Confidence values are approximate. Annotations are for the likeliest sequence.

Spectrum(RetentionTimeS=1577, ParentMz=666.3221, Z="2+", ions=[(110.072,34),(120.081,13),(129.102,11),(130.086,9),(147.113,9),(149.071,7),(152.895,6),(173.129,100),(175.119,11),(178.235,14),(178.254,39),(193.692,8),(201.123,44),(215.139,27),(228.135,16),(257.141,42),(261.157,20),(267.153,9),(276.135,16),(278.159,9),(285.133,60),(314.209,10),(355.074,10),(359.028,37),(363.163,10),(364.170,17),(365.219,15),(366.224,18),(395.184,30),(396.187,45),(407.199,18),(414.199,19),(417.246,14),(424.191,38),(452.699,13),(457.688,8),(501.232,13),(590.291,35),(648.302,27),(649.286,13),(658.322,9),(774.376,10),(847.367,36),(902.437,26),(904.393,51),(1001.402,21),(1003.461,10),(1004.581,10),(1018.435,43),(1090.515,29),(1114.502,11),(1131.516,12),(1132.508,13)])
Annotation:
* 147.113 = y1 +K
* 261.157 = y3 +GG
* 590.291 = y7
* 847.367 = y9 +PC[Carbamidomethyl]
* 424.191 = y9^2
* 904.393 = y10 +G
* 452.699 = y10^2
* 1018.435 = y11 +N
* 1131.516 = y12 +L
* 201.123 = b2 +SI
* 314.209 = b3 +L
* 129.102 = y1-H2O
* 130.086 = y1-NH3
* 1001.402 = y11-NH3
* 1114.502 = y12-NH3
* 173.129 = a2
Peptide: SILNGPC[Carbamidomethyl]GGSQGGK (secure, 99%)
Mods: carbamidomethylation on C7
Chemical formula: C53H90N18O20S
Calculated monoisotopic mass: 1330.6299 Da
Precursor mass error: -0.2 ppm
Bond coverage: 7 of 13
Measured neutral mass: 1330.630 Da
Probably co-isolated: EISTGAQNDLER [z=2] - y1 175.119, y3 417.246, y6 774.376, y8 902.437, y10 1090.515

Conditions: The sample is from Moorella thermoacetica ATCC 39073. The enzyme used for digestion was trypsin. Fragmentation by HCD; spectra measured on Orbitrap Fusion Lumos.